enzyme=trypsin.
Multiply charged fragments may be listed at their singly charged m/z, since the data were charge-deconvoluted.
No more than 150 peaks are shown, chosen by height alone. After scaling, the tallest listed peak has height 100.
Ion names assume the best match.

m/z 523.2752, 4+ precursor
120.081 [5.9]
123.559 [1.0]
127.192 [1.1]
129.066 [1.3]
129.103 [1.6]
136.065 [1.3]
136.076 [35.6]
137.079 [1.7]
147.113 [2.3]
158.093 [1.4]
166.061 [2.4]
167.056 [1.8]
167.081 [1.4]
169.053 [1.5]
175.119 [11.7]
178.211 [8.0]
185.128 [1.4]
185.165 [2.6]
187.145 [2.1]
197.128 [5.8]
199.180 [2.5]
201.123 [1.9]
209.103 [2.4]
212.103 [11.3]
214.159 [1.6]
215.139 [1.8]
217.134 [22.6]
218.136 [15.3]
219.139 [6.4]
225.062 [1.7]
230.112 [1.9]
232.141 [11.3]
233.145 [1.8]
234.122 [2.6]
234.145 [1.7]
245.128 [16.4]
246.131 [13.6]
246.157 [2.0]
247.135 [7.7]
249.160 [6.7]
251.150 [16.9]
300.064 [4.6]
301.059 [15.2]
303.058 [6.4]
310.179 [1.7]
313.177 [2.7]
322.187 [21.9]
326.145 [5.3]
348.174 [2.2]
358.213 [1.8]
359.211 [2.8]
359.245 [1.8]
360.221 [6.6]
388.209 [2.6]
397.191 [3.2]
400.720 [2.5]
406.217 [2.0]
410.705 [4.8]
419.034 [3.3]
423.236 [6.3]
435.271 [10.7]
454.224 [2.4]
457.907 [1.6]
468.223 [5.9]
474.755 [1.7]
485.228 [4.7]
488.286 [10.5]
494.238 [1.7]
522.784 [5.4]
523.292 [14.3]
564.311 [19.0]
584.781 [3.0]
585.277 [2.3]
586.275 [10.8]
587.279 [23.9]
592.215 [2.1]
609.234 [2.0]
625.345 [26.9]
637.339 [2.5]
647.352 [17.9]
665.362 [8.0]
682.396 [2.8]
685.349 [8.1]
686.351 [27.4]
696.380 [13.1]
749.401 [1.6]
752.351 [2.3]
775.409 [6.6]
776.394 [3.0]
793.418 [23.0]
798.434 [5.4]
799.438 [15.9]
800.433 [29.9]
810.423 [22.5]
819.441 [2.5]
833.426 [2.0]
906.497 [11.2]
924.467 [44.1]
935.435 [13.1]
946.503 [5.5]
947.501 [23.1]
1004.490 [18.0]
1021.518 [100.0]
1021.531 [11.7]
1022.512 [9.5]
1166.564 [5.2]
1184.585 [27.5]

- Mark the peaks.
  * 136.076 = imm(Y)
* 137.079 = imm(Y) 13C
* 158.093 = y1-NH3
* 175.119 = y1
* 185.128 = int. AL
* 209.103 = int. HA
* 212.103 = int. PN
* 230.112 = int. TQ
* 246.157 = y2
* 251.150 = b2
* 313.177 = y5^2
* 322.187 = b3
* 326.145 = int. PNN
* 359.245 = y3
* 388.209 = b7-H2O^2
* 435.271 = b4
* 454.224 = y8-NH3^2
* 488.286 = y4
* 564.311 = b5
* 625.345 = y5
* 647.352 = b6-H2O
* 665.362 = b6
* 696.380 = y6
* 775.409 = b7-H2O
* 776.394 = b7-NH3
* 793.418 = b7
* 810.423 = y7
* 906.497 = b8
* 924.467 = y8
* 1004.490 = y9-NH3
* 1021.518 = y9
* 1022.512 = y9 13C
* 1166.564 = y10-H2O
* 1184.585 = y10

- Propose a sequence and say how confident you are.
  LHALETQIYPNNAHELAR
Est. probability: 99%
Alternative assignments: none found